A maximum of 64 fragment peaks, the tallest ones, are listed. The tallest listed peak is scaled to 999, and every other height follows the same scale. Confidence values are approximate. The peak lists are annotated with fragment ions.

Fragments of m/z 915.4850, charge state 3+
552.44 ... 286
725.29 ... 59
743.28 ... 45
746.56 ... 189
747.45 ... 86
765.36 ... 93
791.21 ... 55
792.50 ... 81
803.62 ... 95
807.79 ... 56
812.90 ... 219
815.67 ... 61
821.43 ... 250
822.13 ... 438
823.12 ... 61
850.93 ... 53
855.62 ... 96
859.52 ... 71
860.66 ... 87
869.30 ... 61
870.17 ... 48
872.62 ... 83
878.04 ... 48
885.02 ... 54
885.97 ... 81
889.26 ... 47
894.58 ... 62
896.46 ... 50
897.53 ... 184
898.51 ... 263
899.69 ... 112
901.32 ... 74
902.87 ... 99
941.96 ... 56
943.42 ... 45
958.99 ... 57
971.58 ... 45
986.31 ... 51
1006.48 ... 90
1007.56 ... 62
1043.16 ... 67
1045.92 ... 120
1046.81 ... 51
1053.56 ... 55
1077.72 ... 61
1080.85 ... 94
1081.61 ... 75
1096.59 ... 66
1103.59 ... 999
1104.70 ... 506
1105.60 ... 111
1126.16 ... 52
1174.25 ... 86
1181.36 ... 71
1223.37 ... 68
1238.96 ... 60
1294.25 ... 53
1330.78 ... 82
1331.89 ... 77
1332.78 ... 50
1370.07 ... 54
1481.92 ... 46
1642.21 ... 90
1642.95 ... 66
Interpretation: no confident match

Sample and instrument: Sample source (organism): Granulicella sp. The study tests how manganese, the trace element that best enhanced growth, changes the cytosolic proteome of two Acidobacteria strains (Granulicella sp. 5B5 and WH15) isolated from decaying wood. Cultures grown in PSYL5 medium with MnCl2 or without trace elements were harvested at day 4 in triplicate, and protein lanes were cut into gel slices for LC-MS/MS. Proteins were proteolysed with trypsin. Setup: LTQ Orbitrap Velos, CID. Fragment m/z values are accurate only to about 0.5.